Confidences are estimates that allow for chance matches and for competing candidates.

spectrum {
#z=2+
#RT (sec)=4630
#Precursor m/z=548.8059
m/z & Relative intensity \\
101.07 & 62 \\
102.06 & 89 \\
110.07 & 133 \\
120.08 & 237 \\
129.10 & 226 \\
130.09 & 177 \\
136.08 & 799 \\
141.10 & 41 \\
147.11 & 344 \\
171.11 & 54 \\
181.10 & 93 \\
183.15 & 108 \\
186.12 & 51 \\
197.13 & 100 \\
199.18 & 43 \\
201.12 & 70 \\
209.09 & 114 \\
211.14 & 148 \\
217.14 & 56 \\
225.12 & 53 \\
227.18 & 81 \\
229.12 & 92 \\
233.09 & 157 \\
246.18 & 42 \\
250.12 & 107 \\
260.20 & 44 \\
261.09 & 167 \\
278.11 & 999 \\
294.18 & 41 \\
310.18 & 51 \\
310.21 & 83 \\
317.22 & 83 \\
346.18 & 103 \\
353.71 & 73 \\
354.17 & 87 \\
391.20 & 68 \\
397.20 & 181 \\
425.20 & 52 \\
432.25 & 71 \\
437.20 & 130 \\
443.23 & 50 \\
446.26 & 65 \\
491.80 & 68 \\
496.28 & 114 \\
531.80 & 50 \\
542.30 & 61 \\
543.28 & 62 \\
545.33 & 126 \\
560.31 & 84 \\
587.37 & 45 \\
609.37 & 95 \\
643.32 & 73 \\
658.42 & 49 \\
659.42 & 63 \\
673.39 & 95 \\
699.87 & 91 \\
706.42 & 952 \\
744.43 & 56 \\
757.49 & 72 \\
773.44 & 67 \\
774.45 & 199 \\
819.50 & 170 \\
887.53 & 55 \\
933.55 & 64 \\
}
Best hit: YNIPLVSYK [99%]
Modifications: none | Error: +0.7 ppm | Explained intensity: 59% | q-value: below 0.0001 | Protein match: SNF-related serine/threonine-protein kinase (Snrk, Q8VDU5) | Protein positions: 280-288 | Neutral mass: 1095.597 Da | Stretches of unproven order: none
Interpreted peaks: 278.11 (b2); 706.42 (y6); 136.08 (imm(Y)); 147.11 (y1); 129.10 (y1-H2O); 397.20 (y3); 130.09 (y1-NH3); 819.50 (y7); 261.09 (b2-NH3); 211.14 (int. IP); 496.28 (y4); 183.15 (int. IP-CO); 250.12 (a2); 609.37 (y5); 560.31 (int. PLVSY); 310.21 (int. PLV); 353.71 (y6(2+)); 391.20 (b3); 933.55 (y8); 310.18 (y2)

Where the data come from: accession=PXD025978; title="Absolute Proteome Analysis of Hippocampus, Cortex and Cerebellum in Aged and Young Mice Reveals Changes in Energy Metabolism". Sample organism: Mus musculus. Experimental condition: strain: C57BL/10J; extract: SDS lysate, MED FASP LysC and trypsin digest. enzyme=trypsin. How were the spectra acquired? On Q Exactive HF, using HCD.